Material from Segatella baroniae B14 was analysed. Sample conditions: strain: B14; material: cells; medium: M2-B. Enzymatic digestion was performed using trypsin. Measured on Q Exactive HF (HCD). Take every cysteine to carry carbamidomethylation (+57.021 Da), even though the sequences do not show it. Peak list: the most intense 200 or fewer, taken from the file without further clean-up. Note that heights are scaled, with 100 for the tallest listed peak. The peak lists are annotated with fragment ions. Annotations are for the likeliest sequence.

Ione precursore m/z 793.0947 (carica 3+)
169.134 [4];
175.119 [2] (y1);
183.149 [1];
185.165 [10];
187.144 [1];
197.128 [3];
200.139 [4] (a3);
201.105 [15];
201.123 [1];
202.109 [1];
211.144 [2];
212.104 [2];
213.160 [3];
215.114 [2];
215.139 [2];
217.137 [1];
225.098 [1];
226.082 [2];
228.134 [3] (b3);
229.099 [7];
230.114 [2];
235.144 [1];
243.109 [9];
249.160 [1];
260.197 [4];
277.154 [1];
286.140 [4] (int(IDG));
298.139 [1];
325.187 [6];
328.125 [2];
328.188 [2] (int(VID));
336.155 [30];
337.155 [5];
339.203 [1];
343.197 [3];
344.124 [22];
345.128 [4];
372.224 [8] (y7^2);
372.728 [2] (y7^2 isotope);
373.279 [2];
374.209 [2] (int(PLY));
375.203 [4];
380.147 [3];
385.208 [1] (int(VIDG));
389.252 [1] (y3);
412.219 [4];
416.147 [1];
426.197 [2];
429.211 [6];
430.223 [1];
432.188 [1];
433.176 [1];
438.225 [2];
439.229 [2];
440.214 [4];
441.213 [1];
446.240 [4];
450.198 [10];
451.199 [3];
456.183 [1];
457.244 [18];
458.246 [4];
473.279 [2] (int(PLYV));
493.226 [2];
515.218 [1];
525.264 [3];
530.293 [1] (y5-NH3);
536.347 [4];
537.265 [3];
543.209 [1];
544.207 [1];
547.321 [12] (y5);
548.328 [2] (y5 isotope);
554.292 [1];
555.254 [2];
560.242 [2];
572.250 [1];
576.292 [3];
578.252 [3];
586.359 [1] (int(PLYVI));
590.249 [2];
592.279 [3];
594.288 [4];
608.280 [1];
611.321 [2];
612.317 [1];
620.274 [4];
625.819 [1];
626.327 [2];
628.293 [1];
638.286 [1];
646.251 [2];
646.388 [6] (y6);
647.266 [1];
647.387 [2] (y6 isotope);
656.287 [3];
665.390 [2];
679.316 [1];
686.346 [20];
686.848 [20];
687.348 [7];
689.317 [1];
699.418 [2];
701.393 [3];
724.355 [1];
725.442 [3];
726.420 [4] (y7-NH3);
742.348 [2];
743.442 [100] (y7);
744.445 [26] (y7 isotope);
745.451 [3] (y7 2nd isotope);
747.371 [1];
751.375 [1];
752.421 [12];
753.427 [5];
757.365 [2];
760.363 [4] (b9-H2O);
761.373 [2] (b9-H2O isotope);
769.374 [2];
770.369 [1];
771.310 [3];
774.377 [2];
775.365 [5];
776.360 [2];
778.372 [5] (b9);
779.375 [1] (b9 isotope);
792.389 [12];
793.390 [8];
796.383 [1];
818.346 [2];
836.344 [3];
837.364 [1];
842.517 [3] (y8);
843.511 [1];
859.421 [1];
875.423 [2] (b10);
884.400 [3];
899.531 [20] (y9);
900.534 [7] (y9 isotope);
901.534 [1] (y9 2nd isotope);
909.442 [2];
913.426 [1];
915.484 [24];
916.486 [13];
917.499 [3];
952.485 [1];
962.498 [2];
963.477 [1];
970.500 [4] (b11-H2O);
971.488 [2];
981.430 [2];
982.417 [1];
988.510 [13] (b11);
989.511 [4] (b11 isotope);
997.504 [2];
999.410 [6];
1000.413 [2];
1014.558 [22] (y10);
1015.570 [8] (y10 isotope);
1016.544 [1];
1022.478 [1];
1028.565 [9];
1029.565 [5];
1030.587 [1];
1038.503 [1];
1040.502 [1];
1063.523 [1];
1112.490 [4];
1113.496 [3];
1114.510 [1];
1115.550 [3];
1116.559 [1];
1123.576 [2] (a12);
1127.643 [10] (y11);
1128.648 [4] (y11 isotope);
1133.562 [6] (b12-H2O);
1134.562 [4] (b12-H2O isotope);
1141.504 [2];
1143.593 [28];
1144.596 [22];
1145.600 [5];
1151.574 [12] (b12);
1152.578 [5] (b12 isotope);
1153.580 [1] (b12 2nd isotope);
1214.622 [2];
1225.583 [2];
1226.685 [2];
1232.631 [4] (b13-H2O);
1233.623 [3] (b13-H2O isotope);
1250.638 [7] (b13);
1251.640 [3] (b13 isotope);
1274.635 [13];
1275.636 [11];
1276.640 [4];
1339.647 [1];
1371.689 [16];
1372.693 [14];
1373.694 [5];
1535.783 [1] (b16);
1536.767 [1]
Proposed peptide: GIGSFGSTAPLYVIDGVPVGTTIR
Conf.: firm
Monoisotopic mass: 2376.2689 Da; Precursor error: -2.8 ppm; Matched intensity: 35%; Source protein: TonB-dependent outer membrane receptor (PBR_0340, D8DXZ1); Residues: 170-193; Species: Segatella baroniae; Measured neutral mass: 2376.262 Da
Looks chimeric with: VLPMDIYSEYLIK/2 at m/z 792.42, with b2 = 213.160; y2 = 260.197; y3 = 373.279; y4 = 536.347; y5 = 665.390; y6 = 752.421; y7 = 915.484; y8 = 1028.565; y9 = 1143.593; y10 = 1274.635; y11 = 1371.689